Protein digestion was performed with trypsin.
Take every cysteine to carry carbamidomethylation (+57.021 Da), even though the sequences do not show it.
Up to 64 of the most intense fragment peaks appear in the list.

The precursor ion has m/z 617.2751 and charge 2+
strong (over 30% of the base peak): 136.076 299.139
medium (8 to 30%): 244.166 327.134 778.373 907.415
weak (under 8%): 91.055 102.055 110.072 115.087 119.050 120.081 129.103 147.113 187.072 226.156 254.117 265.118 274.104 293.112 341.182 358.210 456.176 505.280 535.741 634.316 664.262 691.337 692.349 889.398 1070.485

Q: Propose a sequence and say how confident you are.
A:
#1 YYESGEFNPK (prob. 0.99)

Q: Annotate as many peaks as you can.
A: 102.06 [imm E] | 120.08 [imm F] | 129.10 [y1-H2O] | 136.08 [imm Y] | 147.11 [y1] | 187.07 [int(GE)] | 226.16 [y2-H2O] | 244.17 [y2] | 265.12 [int(YE-CO)] | 274.10 [int(ESG)] | 293.11 [int(YE)] | 299.14 [a2] | 327.13 [b2] | 341.18 [y3-NH3] | 358.21 [y3] | 456.18 [b3] | 505.28 [y4] | 535.74 [y9^2] | 634.32 [y5] | 691.34 [y6] | 778.37 [y7] | 889.40 [y8-H2O] | 907.42 [y8] | 1070.49 [y9]

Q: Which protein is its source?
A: Glycosyl transferase family protein (wbyL, A0A377ISX1, Helicobacter pylori), residues 131 to 140; it is shared, with other genes numbering 15.

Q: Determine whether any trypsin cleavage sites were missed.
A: Missed sites: 0.